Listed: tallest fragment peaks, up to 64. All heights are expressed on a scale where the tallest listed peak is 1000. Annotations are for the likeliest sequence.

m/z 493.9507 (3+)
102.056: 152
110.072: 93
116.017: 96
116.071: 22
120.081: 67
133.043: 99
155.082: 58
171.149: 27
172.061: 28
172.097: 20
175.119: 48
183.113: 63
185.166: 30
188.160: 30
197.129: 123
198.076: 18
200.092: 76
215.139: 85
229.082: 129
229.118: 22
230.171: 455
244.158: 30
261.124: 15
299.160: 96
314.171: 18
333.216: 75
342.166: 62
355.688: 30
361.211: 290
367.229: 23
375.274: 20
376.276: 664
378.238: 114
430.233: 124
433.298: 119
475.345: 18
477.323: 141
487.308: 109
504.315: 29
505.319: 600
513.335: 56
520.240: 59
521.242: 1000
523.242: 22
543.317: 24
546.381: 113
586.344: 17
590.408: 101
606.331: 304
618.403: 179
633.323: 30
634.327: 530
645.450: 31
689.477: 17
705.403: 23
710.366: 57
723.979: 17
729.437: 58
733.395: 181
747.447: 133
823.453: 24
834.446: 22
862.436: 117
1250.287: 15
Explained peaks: 376.28 y1 +K(tmt), 505.32 y2 +E, 618.40 y3 +I, 747.45 y4 +E, 361.21 b1 +(tmt)-M, 521.24 b2 +C(cam), 634.33 b3 +L, 733.40 b4 +V, 862.44 b5 +E, 487.31 y2-H2O, 244.16 y2-H2O^2, 729.44 y4-H2O, 333.22 a1, 606.33 a3, 705.40 a4, 834.45 a5, 229.12 int(VE), 102.06 imm. E, 133.04 imm. C(cam), 230.17 intact tag
Best hit: (tmt)-MC(cam)LVEIEK(tmt) [high]
Precursor mass error: +4.1 ppm
Share of listed intensity explained: 68%
Cleavages seen: 7 of 7
Protein's organism: Mus musculus
Observed mass: 1478.830 Da
Residues whose order the peaks leave open: none

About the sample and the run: The sample was sourced from Mus musculus. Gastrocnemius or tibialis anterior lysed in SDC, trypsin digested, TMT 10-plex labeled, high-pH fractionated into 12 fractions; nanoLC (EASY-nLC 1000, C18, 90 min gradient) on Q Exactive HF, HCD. Proteolysis: trypsin. Which instrument? Q Exactive HF.